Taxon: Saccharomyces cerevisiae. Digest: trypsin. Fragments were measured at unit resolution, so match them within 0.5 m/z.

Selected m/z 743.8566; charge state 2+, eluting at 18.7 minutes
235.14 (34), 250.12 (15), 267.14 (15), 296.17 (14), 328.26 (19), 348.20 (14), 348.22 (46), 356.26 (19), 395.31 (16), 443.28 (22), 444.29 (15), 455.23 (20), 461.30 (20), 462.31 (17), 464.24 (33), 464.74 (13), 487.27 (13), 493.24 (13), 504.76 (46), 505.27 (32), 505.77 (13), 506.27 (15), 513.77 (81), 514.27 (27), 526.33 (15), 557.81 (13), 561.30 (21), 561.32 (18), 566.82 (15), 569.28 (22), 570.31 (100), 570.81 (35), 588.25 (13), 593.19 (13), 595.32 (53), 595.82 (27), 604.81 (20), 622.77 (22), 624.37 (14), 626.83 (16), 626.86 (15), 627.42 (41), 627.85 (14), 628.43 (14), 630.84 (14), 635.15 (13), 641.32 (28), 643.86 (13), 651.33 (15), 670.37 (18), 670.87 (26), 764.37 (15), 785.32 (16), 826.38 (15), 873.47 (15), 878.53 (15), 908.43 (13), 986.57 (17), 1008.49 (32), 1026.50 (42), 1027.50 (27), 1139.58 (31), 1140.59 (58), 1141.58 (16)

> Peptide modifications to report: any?
No, nothing to report.

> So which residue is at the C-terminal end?
E = glutamate.

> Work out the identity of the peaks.
y2: 235.14
b2: 267.14
y3: 348.22
y4-H2O: 443.28
y4: 461.30
b8++: 464.24
b4: 493.24
b9++: 513.77
b10++: 570.31
b12++ or y12-H2O++: 670.37
b7: 826.38
b9-H2O: 1008.49
b9: 1026.50
b9 isotope: 1027.50
b10: 1139.58

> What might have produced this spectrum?
EHPEFGETVLLSE [confident, 99%]